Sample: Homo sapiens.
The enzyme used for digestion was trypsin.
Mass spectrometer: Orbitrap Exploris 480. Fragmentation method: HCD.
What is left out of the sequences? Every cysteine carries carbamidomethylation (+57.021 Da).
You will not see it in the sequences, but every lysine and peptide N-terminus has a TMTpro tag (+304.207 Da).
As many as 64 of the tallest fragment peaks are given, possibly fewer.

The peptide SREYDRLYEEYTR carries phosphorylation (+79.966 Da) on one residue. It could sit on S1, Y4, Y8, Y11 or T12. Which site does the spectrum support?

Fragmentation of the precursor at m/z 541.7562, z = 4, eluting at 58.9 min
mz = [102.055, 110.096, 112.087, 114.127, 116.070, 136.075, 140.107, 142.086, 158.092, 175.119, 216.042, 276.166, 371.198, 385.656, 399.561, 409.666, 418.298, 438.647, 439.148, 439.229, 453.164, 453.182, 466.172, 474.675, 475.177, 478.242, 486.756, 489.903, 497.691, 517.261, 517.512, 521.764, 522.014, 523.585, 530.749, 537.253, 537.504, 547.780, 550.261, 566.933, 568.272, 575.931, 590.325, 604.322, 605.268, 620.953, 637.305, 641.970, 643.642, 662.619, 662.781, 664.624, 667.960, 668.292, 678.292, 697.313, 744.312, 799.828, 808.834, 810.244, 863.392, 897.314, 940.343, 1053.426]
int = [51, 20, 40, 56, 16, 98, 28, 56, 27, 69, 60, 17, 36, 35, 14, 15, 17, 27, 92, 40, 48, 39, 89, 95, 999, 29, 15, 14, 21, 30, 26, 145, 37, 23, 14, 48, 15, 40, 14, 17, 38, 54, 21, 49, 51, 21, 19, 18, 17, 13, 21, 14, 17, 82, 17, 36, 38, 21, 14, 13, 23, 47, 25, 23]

Putting the modification on Y8 matches y3 at 439.229, y4 at 568.272 and b10(3+) at 575.931; putting it on Y11 does not. It is Y8, and not Y4, that fits b6(3+) at 371.198, b5(2+) at 478.242 and y8(2+) at 605.268. Looking at y3 at 439.229, y4 at 568.272 and b10(3+) at 575.931, the match is with Y8, not with T12. The modification lies on Y8, hence SREYDRLY(+79.97)EEYTR.

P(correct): 99%
Marked peaks:
- 175.119: y1
- 276.166: y2
- 439.229: y3
- 568.272: y4
- 697.313: y5
- 940.343: y6
- 1053.426: y7
- 605.268: y8(2+)
- 662.781: y9(2+)
- 744.312: y10(2+)
- 808.834: y11(2+)
- 478.242: b5(2+)
- 371.198: b6(3+)
- 489.903: b8(3+)
- 863.392: b10(2+)
- 575.931: b10(3+)
- 158.092: y1-17
- 550.261: y4-18
- 799.828: y11-18(2+)
- 547.780: b6-17(2+)
- 604.322: b7-17(2+)
- 517.261: parent-98(4+)
- 537.253: parent-18(4+)
- 537.504: parent-17(4+)
- 102.055: imm(E)
- 112.087: imm(R-17)
- 136.075: imm(Y)
- 216.042: imm(Y(ph))
- 517.512: parent-98(4+) iso1